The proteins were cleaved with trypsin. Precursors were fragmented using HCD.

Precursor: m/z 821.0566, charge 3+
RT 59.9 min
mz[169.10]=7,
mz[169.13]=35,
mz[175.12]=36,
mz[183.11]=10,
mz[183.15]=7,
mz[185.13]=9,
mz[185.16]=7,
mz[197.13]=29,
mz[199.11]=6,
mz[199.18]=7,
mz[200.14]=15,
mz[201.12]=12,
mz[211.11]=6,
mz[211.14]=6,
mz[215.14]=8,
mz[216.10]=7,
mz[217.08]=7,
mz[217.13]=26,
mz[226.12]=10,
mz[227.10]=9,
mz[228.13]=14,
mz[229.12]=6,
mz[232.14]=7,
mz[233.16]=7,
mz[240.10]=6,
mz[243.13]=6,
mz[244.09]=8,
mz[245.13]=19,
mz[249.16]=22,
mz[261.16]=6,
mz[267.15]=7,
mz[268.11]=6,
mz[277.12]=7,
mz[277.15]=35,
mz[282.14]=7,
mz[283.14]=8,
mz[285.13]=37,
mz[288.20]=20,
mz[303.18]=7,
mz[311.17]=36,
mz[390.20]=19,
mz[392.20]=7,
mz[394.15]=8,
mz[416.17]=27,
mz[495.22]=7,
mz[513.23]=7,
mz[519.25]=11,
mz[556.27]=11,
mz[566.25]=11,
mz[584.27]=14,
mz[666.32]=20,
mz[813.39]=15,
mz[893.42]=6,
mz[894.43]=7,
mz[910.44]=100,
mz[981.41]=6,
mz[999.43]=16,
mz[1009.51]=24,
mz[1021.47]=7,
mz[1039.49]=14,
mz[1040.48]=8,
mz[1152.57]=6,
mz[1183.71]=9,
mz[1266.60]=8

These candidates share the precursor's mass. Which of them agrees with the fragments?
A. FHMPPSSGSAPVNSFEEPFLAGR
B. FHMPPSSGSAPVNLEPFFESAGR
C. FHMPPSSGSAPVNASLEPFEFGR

Choice B (FHMPPSSGSAPVNLEPFFESAGR). Ion matches (b and y): 9 for A, 14 for B and 8 for C.

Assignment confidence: 99%
Peaks accounted for: {"y8": 910.44, "b2": 285.13, "internal-PVN": 311.17, "y1": 175.12, "b3": 416.17, "y6": 666.32, "b10": 999.43, "y7": 813.39, "y9": 1039.49, "y5": 519.25, "y11": 1266.60, "y9-18": 1021.47, "y2": 232.14, "b4": 513.23, "internal-GSA": 216.10, "b4-18": 495.22, "internal-PPS": 282.14, "y3": 303.18, "internal-PFF": 392.20, "y8-17": 893.42, "y10": 1152.57}